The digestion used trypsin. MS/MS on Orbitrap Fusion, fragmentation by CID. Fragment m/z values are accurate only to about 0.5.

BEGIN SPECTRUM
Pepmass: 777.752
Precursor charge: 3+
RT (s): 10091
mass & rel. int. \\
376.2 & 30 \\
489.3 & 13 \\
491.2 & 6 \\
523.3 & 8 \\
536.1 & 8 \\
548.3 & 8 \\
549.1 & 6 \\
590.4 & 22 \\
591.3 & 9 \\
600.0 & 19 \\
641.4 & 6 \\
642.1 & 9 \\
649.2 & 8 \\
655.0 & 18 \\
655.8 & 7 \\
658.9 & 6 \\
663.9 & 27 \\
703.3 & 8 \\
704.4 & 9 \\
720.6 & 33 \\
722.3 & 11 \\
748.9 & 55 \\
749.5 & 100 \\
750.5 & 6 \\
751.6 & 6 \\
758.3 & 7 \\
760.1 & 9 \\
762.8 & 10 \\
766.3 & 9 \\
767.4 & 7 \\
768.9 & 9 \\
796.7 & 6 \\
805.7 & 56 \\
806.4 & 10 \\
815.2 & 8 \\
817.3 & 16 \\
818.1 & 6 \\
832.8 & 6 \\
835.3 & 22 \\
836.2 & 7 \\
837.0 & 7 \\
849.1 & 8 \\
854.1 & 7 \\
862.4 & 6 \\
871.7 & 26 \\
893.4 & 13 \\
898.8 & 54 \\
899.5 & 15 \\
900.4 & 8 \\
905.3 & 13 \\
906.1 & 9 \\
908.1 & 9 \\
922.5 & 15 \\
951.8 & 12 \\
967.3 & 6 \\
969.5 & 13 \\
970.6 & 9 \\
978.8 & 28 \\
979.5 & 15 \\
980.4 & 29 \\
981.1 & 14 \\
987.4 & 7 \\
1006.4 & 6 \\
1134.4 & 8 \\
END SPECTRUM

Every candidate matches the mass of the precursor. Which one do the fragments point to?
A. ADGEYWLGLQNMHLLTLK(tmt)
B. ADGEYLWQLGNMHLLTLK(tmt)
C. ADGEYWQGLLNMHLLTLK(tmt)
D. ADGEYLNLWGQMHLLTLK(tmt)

Selected: A, ADGEYWLGLQNMHLLTLK(tmt).

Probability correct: 99%
Fragment matches: y1 = 376.2; y2 = 489.3; b5 = 536.1; y3 = 590.4; y3 isotope = 591.3; y9-H2O++ = 655.0; y9++ = 663.9; y10++ = 720.6; b6 = 722.3; y11++ = 748.9; b13++ = 758.3; y12++ = 805.7; b7-H2O = 817.3; b7-H2O isotope = 818.1; b7 = 835.3; b7 isotope = 836.2; b15-H2O++ = 862.4; b15++ = 871.7; y13++ = 898.8; b17-H2O++ = 969.5; b17++ = 978.8; y14++ = 980.4; b9-H2O = 987.4